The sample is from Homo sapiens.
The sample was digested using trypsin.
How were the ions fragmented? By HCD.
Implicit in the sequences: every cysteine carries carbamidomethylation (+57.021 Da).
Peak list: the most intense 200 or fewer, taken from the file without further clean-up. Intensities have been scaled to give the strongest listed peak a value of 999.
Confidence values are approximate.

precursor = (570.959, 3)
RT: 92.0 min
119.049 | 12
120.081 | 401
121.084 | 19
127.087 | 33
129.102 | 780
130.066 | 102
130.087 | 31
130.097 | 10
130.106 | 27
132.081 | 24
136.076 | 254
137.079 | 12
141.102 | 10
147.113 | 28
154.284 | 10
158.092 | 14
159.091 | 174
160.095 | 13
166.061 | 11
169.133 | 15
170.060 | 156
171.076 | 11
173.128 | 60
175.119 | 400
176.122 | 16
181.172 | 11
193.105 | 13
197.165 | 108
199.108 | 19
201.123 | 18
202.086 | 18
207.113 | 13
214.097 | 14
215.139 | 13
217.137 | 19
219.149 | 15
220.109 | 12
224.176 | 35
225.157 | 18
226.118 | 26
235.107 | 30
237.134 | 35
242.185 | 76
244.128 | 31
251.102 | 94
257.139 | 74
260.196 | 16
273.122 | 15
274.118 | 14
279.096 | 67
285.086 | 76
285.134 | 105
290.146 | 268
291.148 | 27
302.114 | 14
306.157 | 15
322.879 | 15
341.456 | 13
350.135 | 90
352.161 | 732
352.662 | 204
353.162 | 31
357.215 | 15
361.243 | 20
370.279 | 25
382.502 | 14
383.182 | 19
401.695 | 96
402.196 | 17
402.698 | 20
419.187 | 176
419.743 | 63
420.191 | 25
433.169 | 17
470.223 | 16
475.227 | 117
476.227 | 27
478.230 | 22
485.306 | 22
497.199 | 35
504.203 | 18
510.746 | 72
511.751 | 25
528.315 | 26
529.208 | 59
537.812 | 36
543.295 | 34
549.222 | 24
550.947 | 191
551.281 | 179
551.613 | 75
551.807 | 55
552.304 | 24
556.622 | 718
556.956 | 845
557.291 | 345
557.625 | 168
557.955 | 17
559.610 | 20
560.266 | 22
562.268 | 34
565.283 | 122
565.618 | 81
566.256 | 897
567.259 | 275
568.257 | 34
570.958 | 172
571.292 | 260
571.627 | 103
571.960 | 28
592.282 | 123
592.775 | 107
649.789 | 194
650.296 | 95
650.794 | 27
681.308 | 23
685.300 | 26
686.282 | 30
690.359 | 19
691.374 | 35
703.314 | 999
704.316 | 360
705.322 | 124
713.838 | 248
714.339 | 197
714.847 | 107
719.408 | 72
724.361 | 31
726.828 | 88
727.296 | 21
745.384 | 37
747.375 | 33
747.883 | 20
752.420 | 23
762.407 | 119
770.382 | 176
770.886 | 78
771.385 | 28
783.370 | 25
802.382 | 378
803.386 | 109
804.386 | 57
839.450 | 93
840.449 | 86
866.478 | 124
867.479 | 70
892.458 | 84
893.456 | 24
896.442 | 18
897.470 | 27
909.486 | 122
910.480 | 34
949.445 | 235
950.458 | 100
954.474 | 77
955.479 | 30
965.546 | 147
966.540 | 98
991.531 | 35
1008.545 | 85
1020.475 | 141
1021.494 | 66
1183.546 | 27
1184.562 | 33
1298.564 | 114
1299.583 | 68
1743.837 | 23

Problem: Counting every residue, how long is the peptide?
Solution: It has 13 residues.

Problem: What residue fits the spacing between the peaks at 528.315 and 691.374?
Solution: That is a gap of 163.059, so it matches tyrosine (Y) (residue mass 163.063).

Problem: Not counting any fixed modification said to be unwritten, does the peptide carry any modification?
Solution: Yes. Modification entry: carbamylation on the N-terminus.

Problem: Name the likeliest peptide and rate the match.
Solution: (carb)-KLKDYAFVHFEDR
Est. probability: 0.90
Runners-up: KLK(carb)DYAFVHFEDR (prob. 0.05)

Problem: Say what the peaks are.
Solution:
- y1, 175.119
- y2, 290.146
- y3, 419.187
- y4, 566.256
- y5, 703.314
- y5++, 352.161
- y6, 802.382
- y6++, 401.695
- y7, 949.445
- y7++, 475.227
- y8, 1020.475
- y8++, 510.746
- y9, 1183.546
- y9++, 592.282
- y10, 1298.564
- y10++, 649.789
- y11++, 713.838
- y11+++, 476.227
- y12++, 770.382
- b4, 528.315
- b5, 691.374
- b6, 762.407
- b7, 909.486
- b8, 1008.545
- y1-NH3, 158.092
- y2-NH3, 273.122
- y4-NH3, 549.222
- y5-H2O, 685.300
- y5-NH3, 686.282
- b6-NH3, 745.384
- b7-NH3, 892.458
- b8-NH3, 991.531
- p-NH3+++, 565.283
- p+++, 570.958
- internal YA-CO, 207.113
- internal YA, 235.107
- internal VH, 237.134
- internal LK, 242.185
- internal KD, 244.128
- internal DY-CO, 251.102
- internal HF-CO, 257.139
- internal DY, 279.096
- internal HF, 285.134
- internal DYA, 350.135
- internal LKD, 357.215
- internal KDYA, 478.230
- internal DYAF, 497.199
- Imm-F, 120.081
- Imm-Y, 136.076
- Imm-F M+1, 121.084
- Imm-Y M+1, 137.079
- y1 M+1, 176.122
- y2 M+1, 291.148
- y5++ M+1, 352.662
- y5++ M+2, 353.162
- y6++ M+1, 402.196
- y3 M+1, 420.191
- p-NH3+++ M+1, 565.618
- y4 M+1, 567.259
- y4 M+2, 568.257
- p+++ M+1, 571.292
- p+++ M+2, 571.627
- p+++ M+3, 571.960
- y10++ M+1, 650.296
- y10++ M+2, 650.794
- y5 M+1, 704.316
- y5 M+2, 705.322
- y11++ M+1, 714.339
- y11++ M+2, 714.847
- y12++ M+1, 770.886
- y12++ M+2, 771.385
- y6 M+1, 803.386
- y6 M+2, 804.386
- b7-NH3 M+1, 893.456